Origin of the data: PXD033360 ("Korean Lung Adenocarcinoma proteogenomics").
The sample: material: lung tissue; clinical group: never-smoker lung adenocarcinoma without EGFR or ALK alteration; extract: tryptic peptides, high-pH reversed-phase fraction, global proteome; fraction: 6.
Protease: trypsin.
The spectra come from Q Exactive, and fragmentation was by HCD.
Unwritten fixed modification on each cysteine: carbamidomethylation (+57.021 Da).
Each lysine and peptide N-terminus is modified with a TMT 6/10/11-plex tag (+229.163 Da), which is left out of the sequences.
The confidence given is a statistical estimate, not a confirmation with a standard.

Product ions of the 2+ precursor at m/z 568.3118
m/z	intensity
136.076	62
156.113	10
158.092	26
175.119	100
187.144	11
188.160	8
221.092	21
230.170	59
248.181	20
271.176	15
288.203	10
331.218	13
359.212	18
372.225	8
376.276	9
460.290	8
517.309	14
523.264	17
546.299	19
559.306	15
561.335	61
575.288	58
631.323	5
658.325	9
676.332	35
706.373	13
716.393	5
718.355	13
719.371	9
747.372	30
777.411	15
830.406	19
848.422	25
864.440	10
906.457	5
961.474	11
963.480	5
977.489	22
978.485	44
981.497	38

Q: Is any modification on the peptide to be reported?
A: No, none to report.

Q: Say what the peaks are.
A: 175.119 = y1; 288.203 = y2; 460.290 = y4; 561.335 = y5; 777.411 = y7; 359.212 = b1; 575.288 = b3; 676.332 = b4; 747.372 = b5; 848.422 = b6; 158.092 = y1-NH3; 271.176 = y2-NH3; 372.225 = y3-NH3; 658.325 = b4-H2O; 830.406 = b6-H2O; 331.218 = a1; 559.306 = p-H2O²⁺; 230.170 = intact tag

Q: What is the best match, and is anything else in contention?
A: ETDTATLR, probability 99%

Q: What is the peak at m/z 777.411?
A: The ion y7 accounts for m/z 777.411: the last 7 residues (TDTATLR), charge 1+.

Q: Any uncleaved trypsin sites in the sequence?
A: No, none.

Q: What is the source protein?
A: Nesprin-2 (SYNE2, Q8WXH0), residues 5020 to 5027.